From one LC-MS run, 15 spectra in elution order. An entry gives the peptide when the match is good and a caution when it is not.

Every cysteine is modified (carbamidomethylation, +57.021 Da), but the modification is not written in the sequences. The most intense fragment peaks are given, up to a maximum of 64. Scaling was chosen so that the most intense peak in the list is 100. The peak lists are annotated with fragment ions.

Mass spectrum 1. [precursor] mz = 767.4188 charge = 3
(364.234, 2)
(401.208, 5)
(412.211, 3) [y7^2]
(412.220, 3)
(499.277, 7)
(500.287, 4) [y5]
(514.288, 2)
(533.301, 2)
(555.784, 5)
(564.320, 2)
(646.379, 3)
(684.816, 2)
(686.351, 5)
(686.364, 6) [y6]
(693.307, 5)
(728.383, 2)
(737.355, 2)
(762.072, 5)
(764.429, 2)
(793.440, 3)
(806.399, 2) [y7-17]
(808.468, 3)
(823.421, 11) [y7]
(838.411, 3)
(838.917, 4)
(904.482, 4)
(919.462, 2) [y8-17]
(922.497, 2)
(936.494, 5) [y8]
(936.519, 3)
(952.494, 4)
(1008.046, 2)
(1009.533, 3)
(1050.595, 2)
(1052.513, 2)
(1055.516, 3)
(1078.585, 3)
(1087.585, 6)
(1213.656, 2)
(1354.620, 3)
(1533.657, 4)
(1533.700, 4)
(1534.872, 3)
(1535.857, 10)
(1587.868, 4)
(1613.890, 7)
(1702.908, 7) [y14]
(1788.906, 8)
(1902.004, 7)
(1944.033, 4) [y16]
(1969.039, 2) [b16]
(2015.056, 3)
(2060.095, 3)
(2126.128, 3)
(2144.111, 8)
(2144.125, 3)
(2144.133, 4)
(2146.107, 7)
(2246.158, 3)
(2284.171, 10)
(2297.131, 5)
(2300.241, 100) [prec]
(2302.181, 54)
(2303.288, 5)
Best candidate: KLDLQYVDLYLIHWPANAK (high, 90%)
Modifications: none
Further peaks fit a co-eluting peptide: GTEIILHIAEDSTEFLEEKK/3 at m/z 768.06, with b5 514.288, y5 646.379, b7 764.429, y6 793.440, y15 1788.906, y17 2015.056, y18 2144.111

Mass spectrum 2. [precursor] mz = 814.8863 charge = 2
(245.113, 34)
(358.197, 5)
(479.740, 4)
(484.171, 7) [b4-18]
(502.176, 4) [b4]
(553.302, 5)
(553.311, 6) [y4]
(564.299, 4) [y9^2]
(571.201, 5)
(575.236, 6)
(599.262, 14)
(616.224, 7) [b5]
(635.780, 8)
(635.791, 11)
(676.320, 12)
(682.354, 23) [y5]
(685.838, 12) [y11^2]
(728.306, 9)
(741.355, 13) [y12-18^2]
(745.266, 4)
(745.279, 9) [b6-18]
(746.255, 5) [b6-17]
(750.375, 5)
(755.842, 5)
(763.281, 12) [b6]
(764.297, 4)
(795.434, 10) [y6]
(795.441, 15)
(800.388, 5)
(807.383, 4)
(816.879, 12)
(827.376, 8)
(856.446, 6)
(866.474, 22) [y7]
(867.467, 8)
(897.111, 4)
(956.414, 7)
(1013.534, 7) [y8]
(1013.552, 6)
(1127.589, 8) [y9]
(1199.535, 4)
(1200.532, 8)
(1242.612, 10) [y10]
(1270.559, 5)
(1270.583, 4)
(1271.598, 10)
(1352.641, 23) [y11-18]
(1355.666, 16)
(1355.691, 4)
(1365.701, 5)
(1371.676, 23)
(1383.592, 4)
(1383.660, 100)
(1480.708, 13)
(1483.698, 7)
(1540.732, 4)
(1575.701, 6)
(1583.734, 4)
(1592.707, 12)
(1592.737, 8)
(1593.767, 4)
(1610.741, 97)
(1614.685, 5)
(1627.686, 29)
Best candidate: EEQDNFAIESYKR (very high, 99%)
Modifications: none

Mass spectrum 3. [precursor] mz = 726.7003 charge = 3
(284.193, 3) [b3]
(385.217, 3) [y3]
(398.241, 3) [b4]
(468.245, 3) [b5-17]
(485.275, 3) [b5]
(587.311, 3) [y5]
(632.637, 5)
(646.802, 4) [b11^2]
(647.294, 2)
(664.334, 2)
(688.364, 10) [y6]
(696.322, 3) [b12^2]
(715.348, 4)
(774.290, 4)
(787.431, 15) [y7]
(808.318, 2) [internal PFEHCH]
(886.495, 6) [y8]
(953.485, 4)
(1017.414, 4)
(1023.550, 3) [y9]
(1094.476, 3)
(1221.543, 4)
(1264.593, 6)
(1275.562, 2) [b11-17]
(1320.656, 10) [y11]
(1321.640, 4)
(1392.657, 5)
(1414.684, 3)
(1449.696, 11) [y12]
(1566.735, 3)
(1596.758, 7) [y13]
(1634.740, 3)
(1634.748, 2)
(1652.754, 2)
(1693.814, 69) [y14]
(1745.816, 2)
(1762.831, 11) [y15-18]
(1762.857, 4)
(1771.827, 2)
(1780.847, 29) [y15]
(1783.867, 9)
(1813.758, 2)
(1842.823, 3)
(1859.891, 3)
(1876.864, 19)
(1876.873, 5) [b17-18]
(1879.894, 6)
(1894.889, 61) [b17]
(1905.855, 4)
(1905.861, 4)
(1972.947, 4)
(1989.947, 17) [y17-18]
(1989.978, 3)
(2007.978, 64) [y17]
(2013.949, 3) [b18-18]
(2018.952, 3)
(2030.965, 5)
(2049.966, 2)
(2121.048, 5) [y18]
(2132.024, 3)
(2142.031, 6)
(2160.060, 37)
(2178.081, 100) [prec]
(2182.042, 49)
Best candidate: GLLNSPFEHCHVVTTTTHK (very high, 99%)
Modifications: only the fixed ones

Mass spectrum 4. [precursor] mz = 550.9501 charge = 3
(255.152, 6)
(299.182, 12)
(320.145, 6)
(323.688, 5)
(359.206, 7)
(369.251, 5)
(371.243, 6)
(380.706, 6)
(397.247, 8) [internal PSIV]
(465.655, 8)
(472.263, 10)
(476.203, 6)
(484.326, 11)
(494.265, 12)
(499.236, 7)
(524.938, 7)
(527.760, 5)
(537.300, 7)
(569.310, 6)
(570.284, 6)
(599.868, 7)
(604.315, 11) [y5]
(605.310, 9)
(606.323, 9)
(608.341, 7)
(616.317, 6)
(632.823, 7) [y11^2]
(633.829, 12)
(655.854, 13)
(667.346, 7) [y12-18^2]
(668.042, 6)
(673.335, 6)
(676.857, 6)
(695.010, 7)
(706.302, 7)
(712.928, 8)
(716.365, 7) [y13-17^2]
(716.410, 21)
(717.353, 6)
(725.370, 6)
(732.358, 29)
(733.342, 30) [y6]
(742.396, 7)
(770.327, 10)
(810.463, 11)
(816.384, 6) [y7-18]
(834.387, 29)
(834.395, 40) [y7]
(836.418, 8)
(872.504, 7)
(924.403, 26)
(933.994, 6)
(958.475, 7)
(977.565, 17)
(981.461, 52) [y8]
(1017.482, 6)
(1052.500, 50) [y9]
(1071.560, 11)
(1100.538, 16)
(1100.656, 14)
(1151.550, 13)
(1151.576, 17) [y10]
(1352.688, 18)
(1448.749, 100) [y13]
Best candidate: TTPSIVAFTEDGERK (very high, 99%)
Modifications: none

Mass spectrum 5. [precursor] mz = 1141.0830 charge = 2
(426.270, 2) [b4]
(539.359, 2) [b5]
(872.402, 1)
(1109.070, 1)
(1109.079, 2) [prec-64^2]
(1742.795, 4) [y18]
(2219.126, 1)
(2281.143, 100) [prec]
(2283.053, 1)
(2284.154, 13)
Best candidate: NVVLIPQSAHGTNPASAAM(ox)AGMK (very low, 30%) / NVVLIPQSAHGTNPASAAMAGM(ox)K (very low, 30%) / another sequence or form (low, 40%)

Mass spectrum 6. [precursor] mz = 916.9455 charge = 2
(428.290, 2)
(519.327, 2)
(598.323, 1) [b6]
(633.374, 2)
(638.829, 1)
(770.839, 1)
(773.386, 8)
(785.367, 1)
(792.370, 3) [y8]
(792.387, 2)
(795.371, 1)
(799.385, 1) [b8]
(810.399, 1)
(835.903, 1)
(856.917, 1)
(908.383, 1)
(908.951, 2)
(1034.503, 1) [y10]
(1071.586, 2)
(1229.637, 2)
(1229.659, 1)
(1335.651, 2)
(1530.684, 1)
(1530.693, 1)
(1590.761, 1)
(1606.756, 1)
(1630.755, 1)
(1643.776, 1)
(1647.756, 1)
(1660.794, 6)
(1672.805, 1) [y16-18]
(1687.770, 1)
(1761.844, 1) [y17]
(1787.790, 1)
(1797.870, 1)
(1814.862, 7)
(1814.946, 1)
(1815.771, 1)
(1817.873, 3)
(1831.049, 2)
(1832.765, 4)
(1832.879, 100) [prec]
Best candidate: AAVDQLNSEISGDDSIAK (low, 60%) / another sequence or form (low, 40%)

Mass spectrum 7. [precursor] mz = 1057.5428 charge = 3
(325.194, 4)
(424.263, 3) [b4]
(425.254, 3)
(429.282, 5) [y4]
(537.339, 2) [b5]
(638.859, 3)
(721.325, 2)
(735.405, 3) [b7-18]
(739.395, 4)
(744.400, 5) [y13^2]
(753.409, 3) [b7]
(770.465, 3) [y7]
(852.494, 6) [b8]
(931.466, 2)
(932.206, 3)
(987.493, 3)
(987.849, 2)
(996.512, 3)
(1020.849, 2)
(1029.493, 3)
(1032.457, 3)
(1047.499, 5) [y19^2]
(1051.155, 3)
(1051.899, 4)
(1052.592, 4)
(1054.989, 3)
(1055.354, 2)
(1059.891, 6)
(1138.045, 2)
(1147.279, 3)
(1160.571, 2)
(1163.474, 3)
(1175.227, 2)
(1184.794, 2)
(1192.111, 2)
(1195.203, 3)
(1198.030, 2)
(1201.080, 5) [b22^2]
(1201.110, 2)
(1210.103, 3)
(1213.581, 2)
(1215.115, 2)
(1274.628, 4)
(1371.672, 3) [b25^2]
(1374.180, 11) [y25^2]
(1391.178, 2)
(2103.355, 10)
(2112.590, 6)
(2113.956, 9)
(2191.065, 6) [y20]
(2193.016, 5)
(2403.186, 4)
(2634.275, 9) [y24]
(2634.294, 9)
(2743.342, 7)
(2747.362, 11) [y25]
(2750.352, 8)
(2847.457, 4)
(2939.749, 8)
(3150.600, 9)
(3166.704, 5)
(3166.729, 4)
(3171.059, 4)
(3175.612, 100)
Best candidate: NPLVISEVKPGCGCTAPDFTKEPIMPGKK (high, 90%)
Modifications: only the fixed ones

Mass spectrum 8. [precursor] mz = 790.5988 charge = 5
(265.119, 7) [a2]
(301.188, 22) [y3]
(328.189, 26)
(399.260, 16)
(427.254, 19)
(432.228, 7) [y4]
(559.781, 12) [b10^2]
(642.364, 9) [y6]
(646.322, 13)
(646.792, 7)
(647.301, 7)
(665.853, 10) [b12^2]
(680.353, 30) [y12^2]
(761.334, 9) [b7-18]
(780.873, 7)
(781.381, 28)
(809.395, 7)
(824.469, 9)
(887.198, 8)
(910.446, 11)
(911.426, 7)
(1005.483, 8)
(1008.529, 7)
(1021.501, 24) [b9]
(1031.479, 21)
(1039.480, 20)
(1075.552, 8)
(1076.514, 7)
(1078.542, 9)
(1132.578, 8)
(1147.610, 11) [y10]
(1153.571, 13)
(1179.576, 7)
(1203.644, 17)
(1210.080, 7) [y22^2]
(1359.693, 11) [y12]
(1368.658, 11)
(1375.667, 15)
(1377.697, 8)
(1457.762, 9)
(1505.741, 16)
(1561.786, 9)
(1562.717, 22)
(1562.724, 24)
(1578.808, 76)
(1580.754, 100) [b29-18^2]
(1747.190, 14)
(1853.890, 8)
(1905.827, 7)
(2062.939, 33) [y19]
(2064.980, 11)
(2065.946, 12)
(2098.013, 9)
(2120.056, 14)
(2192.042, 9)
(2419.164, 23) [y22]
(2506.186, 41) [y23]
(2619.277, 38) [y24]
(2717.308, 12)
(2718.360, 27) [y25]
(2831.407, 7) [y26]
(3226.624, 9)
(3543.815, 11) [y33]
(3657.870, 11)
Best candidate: YEITNTGKNPLVISEVKPGCGCTAPDFTKEPIMPGK (high, 90%)
Modifications: only the fixed ones

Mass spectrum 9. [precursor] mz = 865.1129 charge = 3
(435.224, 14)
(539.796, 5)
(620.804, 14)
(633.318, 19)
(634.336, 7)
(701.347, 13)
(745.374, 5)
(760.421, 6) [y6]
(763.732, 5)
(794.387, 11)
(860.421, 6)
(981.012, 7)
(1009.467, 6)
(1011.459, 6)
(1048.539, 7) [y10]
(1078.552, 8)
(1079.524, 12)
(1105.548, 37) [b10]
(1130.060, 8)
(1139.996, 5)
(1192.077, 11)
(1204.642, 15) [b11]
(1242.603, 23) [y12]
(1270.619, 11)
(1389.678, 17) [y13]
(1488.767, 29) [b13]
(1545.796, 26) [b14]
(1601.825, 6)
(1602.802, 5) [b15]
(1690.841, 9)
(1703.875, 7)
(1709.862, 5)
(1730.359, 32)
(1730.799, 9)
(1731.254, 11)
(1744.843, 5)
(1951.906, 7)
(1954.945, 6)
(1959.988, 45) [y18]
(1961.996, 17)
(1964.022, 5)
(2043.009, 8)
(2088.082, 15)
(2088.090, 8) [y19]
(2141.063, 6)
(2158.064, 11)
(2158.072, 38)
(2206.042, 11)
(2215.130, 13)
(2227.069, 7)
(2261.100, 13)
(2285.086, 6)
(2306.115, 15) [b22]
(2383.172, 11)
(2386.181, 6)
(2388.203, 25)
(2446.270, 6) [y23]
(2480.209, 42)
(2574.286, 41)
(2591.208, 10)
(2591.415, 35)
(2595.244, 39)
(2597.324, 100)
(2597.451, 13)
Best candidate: FGTAEKPINFVFHGGSGSTLEEIR (high, 90%)
Modifications: none

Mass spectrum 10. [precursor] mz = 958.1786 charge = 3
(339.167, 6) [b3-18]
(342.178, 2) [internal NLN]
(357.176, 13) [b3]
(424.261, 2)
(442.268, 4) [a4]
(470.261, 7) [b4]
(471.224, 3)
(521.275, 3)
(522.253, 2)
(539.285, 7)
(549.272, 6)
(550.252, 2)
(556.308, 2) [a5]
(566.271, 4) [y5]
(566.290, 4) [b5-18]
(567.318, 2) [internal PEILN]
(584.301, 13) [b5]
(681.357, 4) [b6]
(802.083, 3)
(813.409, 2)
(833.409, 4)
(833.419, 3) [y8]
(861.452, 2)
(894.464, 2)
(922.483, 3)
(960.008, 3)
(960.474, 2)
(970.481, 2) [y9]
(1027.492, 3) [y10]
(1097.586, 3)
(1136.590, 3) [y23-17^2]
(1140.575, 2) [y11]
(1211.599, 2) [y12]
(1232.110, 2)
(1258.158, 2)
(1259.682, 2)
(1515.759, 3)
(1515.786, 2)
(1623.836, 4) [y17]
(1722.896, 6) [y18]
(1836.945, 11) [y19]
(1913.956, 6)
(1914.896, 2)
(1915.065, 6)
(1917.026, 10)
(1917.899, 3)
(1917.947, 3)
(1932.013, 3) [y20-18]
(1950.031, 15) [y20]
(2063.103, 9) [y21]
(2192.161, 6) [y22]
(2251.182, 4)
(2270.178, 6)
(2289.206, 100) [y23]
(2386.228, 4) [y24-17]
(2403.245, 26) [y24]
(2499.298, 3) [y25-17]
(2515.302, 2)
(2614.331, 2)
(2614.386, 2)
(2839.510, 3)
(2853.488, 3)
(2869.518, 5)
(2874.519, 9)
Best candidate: ELNLNPEILNVNGGAIALGHPLGCTGTK (very high, 99%)
Modifications: only the fixed ones

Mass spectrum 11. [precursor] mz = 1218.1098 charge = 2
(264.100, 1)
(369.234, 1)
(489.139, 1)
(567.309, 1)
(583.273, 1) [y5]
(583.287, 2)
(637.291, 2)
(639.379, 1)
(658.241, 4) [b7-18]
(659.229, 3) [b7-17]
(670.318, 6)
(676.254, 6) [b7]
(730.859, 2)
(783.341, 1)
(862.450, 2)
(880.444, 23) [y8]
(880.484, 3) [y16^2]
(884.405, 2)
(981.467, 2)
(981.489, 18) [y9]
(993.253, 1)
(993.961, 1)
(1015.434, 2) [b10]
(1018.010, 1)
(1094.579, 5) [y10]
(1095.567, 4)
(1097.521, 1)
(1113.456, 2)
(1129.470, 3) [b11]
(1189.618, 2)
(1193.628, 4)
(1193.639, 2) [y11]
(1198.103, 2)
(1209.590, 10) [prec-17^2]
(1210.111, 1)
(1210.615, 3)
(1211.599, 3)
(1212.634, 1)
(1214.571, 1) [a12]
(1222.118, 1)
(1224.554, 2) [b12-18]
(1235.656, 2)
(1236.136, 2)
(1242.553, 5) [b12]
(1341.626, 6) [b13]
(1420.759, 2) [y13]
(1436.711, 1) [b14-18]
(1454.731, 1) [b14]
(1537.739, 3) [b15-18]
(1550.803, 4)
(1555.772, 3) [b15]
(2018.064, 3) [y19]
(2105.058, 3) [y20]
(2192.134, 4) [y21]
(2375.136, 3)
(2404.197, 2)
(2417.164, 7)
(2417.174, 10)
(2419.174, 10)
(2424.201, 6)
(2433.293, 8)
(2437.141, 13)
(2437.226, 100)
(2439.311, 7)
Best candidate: ENSSGNSPLENIVLTPLSDGTYK (very high, 99%)
Modifications: none

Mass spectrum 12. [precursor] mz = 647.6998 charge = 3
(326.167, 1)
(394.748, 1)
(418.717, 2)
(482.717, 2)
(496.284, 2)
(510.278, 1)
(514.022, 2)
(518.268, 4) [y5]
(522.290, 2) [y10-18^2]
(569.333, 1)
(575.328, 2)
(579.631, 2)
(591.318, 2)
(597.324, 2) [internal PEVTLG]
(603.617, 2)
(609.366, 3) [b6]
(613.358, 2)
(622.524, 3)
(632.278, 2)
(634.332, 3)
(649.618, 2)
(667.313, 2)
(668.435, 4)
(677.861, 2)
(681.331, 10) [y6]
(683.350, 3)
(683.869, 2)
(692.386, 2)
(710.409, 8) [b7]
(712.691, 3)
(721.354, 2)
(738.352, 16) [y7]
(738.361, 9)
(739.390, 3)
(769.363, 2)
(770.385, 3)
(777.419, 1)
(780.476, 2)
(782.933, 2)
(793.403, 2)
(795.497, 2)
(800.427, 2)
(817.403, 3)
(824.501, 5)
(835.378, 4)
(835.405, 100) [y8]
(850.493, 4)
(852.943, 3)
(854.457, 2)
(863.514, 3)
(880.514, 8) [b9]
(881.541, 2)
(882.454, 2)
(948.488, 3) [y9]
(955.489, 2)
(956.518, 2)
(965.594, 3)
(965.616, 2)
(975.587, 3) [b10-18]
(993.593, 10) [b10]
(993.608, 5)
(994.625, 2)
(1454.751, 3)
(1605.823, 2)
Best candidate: LGLPEVTLGLIPGYGGTQR (high, 90%)
Modifications: none

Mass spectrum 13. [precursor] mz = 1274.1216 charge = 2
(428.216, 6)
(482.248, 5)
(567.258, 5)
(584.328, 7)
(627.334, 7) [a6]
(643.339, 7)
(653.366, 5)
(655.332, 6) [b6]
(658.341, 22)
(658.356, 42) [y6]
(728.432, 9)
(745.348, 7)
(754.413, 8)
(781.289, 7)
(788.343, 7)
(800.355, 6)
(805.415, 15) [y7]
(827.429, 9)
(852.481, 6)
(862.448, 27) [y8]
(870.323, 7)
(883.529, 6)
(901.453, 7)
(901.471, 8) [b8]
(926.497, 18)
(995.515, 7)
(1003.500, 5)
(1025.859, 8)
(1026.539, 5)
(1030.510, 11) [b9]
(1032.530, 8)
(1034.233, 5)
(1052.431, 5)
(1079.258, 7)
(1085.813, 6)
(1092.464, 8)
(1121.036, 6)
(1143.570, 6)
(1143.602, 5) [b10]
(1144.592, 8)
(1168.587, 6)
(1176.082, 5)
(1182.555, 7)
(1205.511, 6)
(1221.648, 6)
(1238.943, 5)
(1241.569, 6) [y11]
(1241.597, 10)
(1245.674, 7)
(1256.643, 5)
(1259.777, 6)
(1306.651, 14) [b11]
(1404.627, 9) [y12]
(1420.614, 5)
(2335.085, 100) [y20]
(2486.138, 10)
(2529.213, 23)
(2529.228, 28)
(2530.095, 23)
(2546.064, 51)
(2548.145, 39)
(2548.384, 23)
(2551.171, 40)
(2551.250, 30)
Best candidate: VLPSEEVFELYDTYGFPGDLTR (high, 90%)
Modifications: none

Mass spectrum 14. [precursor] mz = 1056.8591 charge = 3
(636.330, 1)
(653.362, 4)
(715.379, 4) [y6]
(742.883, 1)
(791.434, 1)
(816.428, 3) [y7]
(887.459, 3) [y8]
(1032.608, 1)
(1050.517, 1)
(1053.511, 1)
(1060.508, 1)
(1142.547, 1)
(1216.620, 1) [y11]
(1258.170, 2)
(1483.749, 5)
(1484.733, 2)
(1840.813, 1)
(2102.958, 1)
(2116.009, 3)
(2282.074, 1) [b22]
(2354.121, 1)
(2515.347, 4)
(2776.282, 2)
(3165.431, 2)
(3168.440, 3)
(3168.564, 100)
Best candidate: GILSM(ox)ANSGPNTNGSQFFITEVATPWLDGK (low, 60%) / another sequence or form (low, 40%)

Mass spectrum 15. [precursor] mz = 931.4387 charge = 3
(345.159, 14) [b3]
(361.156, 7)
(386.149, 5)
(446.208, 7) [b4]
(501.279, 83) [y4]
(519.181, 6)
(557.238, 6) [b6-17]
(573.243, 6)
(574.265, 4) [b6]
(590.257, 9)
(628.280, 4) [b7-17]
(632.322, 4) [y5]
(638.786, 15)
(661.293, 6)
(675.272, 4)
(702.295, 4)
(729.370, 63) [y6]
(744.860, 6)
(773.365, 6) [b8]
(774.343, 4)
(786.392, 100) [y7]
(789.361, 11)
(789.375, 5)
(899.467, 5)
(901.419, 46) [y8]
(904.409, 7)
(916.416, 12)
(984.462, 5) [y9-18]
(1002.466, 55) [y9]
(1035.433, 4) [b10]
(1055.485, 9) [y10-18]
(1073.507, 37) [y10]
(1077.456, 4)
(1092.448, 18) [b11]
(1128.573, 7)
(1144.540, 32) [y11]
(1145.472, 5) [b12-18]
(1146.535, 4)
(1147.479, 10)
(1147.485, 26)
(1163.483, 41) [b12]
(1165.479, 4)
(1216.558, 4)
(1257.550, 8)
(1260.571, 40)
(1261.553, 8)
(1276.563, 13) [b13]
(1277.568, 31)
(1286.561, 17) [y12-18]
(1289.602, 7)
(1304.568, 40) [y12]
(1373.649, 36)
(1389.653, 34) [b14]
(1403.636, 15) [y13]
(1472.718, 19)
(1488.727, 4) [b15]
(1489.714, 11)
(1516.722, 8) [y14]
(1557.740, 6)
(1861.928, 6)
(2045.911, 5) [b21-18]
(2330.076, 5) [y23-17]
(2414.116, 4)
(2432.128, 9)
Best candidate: NMVTGAAQM(ox)DGAILVCAATDGPMPQTR (very high, 98%)
Modifications: oxidation on M9

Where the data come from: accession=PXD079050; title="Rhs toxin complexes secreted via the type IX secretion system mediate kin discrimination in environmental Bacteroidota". The sample analysed here came from Chryseobacterium nematophagum. Overnight culture supernatants were filtered and proteins precipitated with TCA, then digested with trypsin by FASP. Peptides were run by nanoLC on a C18 Aurora column coupled to a timsTOF HT in DDA-PASEF mode. Sample details: material: culture supernatant (secreted proteins); time: overnight culture; extract: TCA precipitation. Enzymatic digestion was performed using trypsin. The instrument used was timsTOF HT.